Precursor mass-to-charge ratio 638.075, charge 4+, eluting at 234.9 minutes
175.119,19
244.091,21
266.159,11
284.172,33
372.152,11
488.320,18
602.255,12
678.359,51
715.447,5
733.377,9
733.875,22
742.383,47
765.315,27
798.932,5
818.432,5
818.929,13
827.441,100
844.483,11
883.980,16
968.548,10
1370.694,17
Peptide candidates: {"DQQFTYLGLQTLYDRYFIHK": 0.90}
PTMs: none
Calculated monoisotopic mass: 2548.2751 Da
Backbone bonds with an ion: 8 of 19
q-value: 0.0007
Assignments: 244.09 is b2; 266.16 is y2-18; 284.17 is y2; 372.15 is b3; 602.26 is b5-18; 678.36 is y10^2+; 733.38 is y11-18^2+; 733.88 is y11-17^2+; 742.38 is y11^2+; 765.32 is b6-18; 798.93 is y12^2+; 818.43 is y13-18^2+; 818.93 is y13-17^2+; 827.44 is y13^2+; 883.98 is y14^2+

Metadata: Organism(s): Pseudomonas putida KT2440. Recorded for this sample: strain: PaW85 (KT2440 isogenic); material: whole cells; genotype: truA deletion; medium: M9 glucose + casamino acids; time: mid-log phase. Proteins were subjected to digestion with trypsin. MS/MS acquired on LTQ Orbitrap XL.